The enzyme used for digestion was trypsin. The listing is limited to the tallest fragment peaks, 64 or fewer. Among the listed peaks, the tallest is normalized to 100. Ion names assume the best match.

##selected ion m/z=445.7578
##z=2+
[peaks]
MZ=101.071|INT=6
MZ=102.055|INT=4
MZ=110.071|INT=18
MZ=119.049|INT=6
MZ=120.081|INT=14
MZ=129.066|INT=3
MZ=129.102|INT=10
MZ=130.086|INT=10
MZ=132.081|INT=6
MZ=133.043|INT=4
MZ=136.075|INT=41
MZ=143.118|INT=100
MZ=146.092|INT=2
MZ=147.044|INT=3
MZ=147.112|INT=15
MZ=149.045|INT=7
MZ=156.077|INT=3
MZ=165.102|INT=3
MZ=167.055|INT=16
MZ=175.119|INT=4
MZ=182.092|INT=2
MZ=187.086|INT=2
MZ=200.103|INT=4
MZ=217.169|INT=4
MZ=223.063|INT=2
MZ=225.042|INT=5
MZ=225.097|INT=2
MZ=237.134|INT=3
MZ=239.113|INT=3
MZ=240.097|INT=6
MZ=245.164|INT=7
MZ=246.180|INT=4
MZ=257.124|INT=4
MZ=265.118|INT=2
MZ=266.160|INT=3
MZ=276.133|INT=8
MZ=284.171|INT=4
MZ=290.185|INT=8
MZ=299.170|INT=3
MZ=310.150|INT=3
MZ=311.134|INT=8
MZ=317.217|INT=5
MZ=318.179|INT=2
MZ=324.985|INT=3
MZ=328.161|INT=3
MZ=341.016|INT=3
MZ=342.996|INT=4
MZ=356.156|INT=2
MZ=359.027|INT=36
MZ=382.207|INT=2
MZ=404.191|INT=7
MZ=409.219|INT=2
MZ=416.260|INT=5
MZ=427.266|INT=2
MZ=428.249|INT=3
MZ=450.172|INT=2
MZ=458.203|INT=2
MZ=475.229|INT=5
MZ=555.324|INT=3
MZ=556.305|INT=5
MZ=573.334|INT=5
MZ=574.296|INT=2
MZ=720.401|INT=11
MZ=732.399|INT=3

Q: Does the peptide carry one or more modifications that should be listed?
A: Yes, modified as follows: carbamidomethylation on the N-terminus.

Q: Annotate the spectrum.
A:
  143.118 a(1)
  147.112 y(1)
  120.081 Imm-F
  720.401 y(6)
  129.102 y(1)-H2O
  130.086 y(1)-NH3
  290.185 a(2)
  404.191 int(FQQ)
  101.071 Imm-Q
  317.217 y(3)
  556.305 y(5)-NH3
  573.334 y(5)
  475.229 int(FQQA)
  246.180 y(2)
  428.249 y(4)-NH3
  328.161 int(QQA)
  299.170 int(QAV)
  427.266 y(4)-H2O
  318.179 b(2)
  574.296 b(4)

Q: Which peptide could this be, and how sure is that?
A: (+57.02)-IFQQAVK, 90%